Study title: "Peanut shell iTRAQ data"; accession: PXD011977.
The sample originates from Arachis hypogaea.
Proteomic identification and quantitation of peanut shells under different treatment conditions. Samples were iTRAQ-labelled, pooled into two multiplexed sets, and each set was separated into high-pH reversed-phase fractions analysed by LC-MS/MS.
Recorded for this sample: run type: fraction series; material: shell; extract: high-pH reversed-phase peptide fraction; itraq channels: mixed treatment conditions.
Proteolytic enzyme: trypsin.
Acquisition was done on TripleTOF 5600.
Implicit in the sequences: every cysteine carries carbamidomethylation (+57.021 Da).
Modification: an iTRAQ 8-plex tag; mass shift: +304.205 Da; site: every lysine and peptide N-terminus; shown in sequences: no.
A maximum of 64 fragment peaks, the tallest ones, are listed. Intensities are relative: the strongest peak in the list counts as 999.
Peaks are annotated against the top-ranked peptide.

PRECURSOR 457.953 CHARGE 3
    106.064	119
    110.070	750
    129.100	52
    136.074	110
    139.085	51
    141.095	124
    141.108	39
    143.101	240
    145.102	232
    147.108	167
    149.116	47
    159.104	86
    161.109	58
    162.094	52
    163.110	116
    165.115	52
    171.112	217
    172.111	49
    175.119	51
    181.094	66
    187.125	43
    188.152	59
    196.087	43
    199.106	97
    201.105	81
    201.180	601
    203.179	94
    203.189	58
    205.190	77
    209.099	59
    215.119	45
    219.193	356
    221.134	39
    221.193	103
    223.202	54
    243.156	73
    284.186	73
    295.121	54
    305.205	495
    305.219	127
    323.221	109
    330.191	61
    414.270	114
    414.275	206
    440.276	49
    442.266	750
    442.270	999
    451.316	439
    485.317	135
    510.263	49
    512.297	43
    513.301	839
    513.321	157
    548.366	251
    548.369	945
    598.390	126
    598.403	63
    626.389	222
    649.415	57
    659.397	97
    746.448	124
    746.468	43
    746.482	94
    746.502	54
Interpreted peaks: y1 at 451.316, y2 at 548.369, y3 at 649.415, y4 at 746.468, b1 at 442.270, b2 at 513.301, b3 at 626.389, a1 at 414.275, a2 at 485.317, PT-CO internal at 171.112, PT internal at 199.106, H immonium at 110.070
Possible sequences:
1. HAIPTPK | 0.99
Mods: only the fixed ones; Formula: C49[13C]14H106N16[15N]2O15; Calculated monoisotopic mass: 1370.8495 Da; Intensity explained: 44%; Cleavages seen: 6 of 6; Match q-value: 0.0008; Organism: Arachis hypogaea; Precursor neutral mass: 1370.837 Da; Order not fixed by the main ion series: none